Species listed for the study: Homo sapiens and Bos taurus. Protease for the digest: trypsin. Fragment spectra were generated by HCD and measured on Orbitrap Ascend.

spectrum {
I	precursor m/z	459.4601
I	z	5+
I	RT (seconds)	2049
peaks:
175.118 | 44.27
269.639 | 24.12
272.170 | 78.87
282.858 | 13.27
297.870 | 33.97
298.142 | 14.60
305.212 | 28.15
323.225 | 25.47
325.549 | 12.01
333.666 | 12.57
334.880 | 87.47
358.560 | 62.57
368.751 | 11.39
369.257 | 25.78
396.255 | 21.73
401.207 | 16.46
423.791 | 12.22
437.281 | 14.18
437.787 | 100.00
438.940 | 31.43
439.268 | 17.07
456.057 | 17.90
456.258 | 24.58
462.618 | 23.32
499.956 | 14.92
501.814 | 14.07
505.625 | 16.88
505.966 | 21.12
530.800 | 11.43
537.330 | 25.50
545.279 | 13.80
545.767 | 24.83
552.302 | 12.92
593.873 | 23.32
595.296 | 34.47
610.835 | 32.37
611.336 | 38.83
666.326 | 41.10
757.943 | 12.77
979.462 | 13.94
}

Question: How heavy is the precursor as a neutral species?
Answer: Mass (neutral) 2292.264 Da, computed as (m/z − 1.00728) × 5.

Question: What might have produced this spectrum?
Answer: [TMTpro]-K[TMTpro]HQALQAEIAGHEPR, probability 0.99

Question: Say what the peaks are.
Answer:
y1 175.12
y4(2+) 269.64
y2 272.17
whole tag 305.21
y6(2+) 333.67
b3(3+) 334.88
b4(3+) 358.56
b1(2+) 369.26
b5(3+) 396.26
y3 401.21
b2(2+) 437.79
b6(3+) 438.94
p-17(5+) 456.06
p-17(5+) 13C 456.26
b7(3+) 462.62
b3(2+) 501.81
b8(3+) 505.63
b4(2+) 537.33
y10-18(2+) 545.28
y10-17(2+) 545.77
b5(2+) 593.87
y5 595.30
y6 666.33
b8(2+) 757.94

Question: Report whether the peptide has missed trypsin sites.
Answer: Total missed: 1 (after K1).